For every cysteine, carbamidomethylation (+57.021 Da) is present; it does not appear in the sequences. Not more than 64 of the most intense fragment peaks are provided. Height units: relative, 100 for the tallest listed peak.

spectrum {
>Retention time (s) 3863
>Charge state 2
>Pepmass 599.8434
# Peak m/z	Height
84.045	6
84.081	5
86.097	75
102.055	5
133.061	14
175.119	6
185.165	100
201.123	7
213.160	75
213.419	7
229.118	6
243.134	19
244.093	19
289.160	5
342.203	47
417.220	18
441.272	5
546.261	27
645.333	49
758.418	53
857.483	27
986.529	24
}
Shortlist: {"VLEVLVEQNR": 0.99}
Mass error: +0.4 ppm
Share of listed intensity explained: 93%
Cleavages seen: 8 of 9
Assigned peaks: immonium E-H2O = 84.045, immonium L/I = 86.097, immonium E = 102.055, y1 = 175.119, a2 = 185.165, internal EV-CO = 201.123, b2 = 213.160, internal EV = 229.118, internal LE = 243.134, y2 = 289.160, b3 = 342.203, y3 = 417.220, b4 = 441.272, y4 = 546.261, y5 = 645.333, y6 = 758.418, y7 = 857.483, y8 = 986.529

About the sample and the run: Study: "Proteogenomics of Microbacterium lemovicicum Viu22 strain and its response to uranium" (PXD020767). organism=Microbacterium sp. LEw-1055. Recorded for this sample: strain: Viu22. Cleavage enzyme: trypsin. Spectra were acquired on Q Exactive HF.